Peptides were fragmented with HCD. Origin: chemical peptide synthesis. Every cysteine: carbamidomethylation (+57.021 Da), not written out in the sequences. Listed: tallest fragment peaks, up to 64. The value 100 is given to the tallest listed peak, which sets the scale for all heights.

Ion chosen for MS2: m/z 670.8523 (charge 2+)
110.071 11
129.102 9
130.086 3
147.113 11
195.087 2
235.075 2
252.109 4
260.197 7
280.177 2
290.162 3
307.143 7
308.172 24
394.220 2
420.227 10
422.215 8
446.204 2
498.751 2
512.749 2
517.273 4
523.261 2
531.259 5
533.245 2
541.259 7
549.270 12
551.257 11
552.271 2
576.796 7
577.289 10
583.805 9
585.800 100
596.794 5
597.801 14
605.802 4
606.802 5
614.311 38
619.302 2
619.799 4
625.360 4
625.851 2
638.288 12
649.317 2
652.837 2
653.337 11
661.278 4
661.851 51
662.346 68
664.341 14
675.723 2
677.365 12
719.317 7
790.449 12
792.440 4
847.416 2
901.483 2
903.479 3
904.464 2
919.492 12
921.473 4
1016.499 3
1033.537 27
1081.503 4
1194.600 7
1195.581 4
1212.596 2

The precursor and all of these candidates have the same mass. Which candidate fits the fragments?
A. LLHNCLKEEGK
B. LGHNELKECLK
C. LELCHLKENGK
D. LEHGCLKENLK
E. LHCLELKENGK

B, i.e. LGHNELKECLK. The matched b and y ions number 4 for A, 21 for B, 4 for C, 7 for D and 4 for E.

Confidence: 99%
Assignments:
110.071 imm(H)
129.102 y1-H2O
130.086 y1-NH3
147.113 y1
195.087 internal-GH
252.109 internal-HN
260.197 y2
280.177 a3
290.162 b3-H2O
308.172 b3
394.220 a4
420.227 y3
422.215 b4
517.273 y8 2+
523.261 a5
531.259 y4-H2O
533.245 b5-H2O
541.259 b9 2+
549.270 y4
551.257 b5
576.796 y9-H2O 2+
577.289 y9-NH3 2+
585.800 y9 2+
597.801 b10 2+
605.802 y10-NH3 2+
614.311 y10 2+
661.851 parent-H2O 2+
662.346 parent-NH3 2+
664.341 b6
677.365 y5
790.449 y6
792.440 b7
901.483 y7-H2O
919.492 y7
921.473 b8
1016.499 y8-NH3
1033.537 y8
1081.503 b9
1194.600 b10